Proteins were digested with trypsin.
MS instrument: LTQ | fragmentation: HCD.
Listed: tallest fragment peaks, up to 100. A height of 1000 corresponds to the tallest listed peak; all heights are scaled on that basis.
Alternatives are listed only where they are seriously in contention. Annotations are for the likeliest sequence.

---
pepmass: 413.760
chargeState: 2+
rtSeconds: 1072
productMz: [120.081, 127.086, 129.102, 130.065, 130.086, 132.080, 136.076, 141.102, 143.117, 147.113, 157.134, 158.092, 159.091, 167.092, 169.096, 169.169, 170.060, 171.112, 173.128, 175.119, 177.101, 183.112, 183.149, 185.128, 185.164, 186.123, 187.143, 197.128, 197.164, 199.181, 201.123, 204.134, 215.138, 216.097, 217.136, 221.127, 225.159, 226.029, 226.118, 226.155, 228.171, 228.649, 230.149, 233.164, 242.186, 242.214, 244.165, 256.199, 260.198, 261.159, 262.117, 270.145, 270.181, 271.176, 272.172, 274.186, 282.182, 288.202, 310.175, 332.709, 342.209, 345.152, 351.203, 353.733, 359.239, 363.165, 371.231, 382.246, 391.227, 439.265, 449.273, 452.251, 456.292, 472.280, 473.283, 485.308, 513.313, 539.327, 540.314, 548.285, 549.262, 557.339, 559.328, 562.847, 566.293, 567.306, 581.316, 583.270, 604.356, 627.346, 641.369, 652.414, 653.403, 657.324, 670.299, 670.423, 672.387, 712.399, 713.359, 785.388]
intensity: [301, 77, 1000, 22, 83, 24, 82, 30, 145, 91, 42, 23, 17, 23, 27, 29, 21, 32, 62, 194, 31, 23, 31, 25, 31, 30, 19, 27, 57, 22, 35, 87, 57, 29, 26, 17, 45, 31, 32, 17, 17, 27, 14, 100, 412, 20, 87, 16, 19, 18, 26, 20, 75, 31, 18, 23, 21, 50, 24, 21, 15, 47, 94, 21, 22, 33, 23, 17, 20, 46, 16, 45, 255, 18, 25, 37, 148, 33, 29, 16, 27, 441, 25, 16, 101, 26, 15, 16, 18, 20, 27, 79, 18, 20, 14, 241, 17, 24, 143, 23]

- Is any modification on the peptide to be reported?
  Yes. Reportable: carbamidomethylation on the N-terminus.

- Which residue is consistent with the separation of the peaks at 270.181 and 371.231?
  Subtraction gives 101.050, which matches the residue mass of threonine (T) (101.048).

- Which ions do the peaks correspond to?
  m/z 129.10: a1
m/z 141.10: internal PA-CO
m/z 157.13: internal AL-CO
m/z 158.09: y1-NH3
m/z 169.10: internal PA
m/z 175.12: y1
m/z 185.13: internal AL
m/z 187.14: internal LT-CO
m/z 197.13: internal LT-H2O
m/z 215.14: internal LT
m/z 228.65: y4^2
m/z 242.19: a2
m/z 270.15: internal TPA
m/z 270.18: b2
m/z 271.18: y2-NH3
m/z 282.18: internal PAL
m/z 288.20: y2
m/z 342.21: y3-NH3
m/z 359.24: y3
m/z 371.23: b3
m/z 439.27: y4-NH3
m/z 456.29: y4
m/z 540.31: y5-NH3
m/z 557.34: y5
m/z 653.40: y6-NH3
m/z 670.42: y6

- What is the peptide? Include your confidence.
  (cam)-VLTPALR, fairly high

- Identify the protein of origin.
  (thale cress) hypothetical protein (AN1_LOCUS6189, A0A654EN28), residues 170 to 176 (other genes whose proteins hold it: 4).

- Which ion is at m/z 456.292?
  The ion observed at m/z 456.292 is y4. It represents the last 4 residues (PALR), charge 1+.